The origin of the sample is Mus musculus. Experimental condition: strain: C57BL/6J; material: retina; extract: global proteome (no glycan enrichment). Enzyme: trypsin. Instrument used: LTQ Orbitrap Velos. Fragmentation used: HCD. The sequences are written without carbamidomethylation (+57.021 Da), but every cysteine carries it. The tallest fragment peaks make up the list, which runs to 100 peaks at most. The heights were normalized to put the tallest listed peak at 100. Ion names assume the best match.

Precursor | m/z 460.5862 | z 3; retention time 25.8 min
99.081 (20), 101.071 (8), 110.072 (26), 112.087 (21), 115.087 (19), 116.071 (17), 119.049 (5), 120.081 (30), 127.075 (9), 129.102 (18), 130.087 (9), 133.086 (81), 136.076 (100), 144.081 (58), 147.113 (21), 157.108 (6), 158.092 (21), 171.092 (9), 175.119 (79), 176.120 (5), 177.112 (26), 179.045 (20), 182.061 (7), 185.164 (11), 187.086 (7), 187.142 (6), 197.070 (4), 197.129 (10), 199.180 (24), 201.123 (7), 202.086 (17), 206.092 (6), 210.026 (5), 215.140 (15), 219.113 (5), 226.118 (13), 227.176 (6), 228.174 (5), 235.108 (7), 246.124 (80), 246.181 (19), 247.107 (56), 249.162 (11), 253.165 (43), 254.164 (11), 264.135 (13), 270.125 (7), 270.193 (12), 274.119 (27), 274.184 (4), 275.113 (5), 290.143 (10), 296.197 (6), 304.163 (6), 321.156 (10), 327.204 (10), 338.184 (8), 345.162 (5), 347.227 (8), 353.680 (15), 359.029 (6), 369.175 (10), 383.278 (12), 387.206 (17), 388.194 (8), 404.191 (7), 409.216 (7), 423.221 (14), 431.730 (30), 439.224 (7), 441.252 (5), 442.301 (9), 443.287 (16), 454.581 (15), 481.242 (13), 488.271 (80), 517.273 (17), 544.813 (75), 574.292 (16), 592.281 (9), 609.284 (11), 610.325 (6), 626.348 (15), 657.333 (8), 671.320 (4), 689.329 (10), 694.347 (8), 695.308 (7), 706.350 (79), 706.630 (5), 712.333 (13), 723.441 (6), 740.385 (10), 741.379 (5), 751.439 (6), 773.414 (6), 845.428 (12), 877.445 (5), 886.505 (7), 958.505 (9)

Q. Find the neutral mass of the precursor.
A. 1378.737 Da, obtained as 3 × (m/z − 1.00728).

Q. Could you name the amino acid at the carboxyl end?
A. R, that is, arginine.

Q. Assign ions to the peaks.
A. a1 at 101.07 | imm. R-NH3 at 112.09 | imm. Y at 136.08 | y1-H2O at 157.11 | y1-NH3 at 158.09 | y1 at 175.12 | a2 at 264.14 | b2-H2O at 274.12 | y2-NH3 at 321.16 | y2 at 338.18 | y5-NH3++ at 345.16 | y5++ at 353.68 | internal PQE[+14.0157] at 369.18 | internal LLR at 383.28 | b3-H2O at 387.21 | y6-NH3++ at 423.22 | y6++ at 431.73 | b7-H2O++ at 441.25 | parent-H2O+++ at 454.58 | y3 at 481.24 | y7++ at 488.27 | y8++ at 544.81 | y4-NH3 at 592.28 | y9++ at 626.35 | y5-NH3 at 689.33 | y5 at 706.35 | y6-NH3 at 845.43 | y7-NH3 at 958.51

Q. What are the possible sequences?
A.
#1 QYLLRPQE[+14.0157]YR, probability 90%

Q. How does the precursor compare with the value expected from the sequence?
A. The deviation from the calculated m/z of 460.5859 is +0.8 ppm.

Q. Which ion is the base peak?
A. That peak, m/z 136.076, is imm. Y: the immonium ion of tyrosine.

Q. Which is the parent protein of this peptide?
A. Gamma-crystallin C (Crygc, Q61597), residues 143 to 152.

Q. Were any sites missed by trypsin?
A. It has none.